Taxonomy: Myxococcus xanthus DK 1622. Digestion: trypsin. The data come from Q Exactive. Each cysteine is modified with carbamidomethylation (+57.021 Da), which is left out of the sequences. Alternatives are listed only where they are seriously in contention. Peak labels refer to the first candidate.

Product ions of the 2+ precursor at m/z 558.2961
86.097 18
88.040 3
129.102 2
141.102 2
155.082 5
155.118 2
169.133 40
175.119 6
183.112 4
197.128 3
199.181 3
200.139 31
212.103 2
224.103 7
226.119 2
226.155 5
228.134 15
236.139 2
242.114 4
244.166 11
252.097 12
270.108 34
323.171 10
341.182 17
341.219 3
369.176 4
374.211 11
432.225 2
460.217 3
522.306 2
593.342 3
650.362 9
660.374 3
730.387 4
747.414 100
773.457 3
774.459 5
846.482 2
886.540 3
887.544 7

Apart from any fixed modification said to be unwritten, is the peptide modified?
None.

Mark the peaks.
175.119 y1 +R | 522.306 y4 +AYL | 593.342 y5 +A | 650.362 y6 +G | 747.414 y7 +P | 374.211 y7^2 | 846.482 y8 +V | 270.108 b3 +DGP | 369.176 b4 +V | 730.387 y7-NH3 | 252.097 b3-H2O | 88.040 a1 | 242.114 a3 | 341.182 a4 | 155.082 internal GP | 169.133 internal PV-CO | 197.128 internal PV | 226.119 internal PGA | 460.217 internal PGAAY | 86.097 imm(L/I)

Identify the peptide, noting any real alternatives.
DGPVPGAAYLR
How sure: 99%

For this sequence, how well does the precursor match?
Compared with the calculated m/z (558.2958), the error amounts to +0.5 ppm.

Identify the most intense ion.
m/z: 747.414 | Ion: y7 | Description: the last 7 residues (PGAAYLR), charge 1+